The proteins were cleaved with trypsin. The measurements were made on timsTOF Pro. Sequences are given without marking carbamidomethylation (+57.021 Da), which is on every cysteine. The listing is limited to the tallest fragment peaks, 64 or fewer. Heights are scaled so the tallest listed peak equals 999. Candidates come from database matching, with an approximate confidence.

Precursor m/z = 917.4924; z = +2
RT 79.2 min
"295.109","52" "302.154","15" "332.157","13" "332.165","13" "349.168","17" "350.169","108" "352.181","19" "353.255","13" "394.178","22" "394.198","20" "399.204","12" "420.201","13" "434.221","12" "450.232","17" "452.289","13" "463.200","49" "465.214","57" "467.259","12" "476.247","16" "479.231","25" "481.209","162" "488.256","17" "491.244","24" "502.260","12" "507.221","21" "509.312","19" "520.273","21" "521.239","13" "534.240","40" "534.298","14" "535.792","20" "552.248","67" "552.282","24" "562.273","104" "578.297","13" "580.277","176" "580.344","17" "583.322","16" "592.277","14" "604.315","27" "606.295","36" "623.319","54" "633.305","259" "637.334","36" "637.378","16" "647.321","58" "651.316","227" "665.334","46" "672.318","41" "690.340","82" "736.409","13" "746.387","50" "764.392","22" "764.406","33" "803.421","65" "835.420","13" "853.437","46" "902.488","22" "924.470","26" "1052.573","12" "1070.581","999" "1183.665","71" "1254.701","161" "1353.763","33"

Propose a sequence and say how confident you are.
- SVYMVAIPAVIQAGSEAK 99%

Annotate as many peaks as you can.
m/z 1070.58: y11+
m/z 633.31: b6-H2O+
m/z 651.32: b6+
m/z 580.28: b5+
m/z 481.21: b4+
m/z 1254.70: y13+
m/z 350.17: b3+
m/z 562.27: y6+
m/z 690.34: y7+
m/z 1183.67: y12+
m/z 803.42: y8+
m/z 465.21: internal YMVA
m/z 623.32: a6+
m/z 295.11: internal YM
m/z 746.39: b7-H2O+
m/z 463.20: b4-H2O+
m/z 672.32: y7-H2O+
m/z 1353.76: y14+
m/z 764.41: b7+
m/z 552.28: a5+
m/z 491.24: y5+
m/z 902.49: y9+
m/z 394.18: internal VYM
m/z 535.79: y11++
m/z 580.34: internal PAVIQA
m/z 583.32: y12-H2O++
m/z 302.15: internal MVA
m/z 332.16: b3-H2O+
m/z 1052.57: y11-H2O+
m/z 434.22: y4+

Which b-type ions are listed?
b3, b4, b5, b6 and b7.

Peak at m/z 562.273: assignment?
m/z 562.273 is identified as y6+, representing the last 6 residues (AGSEAK), charge 1+.

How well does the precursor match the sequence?
Calculated m/z: 917.4926; error: -0.2 ppm.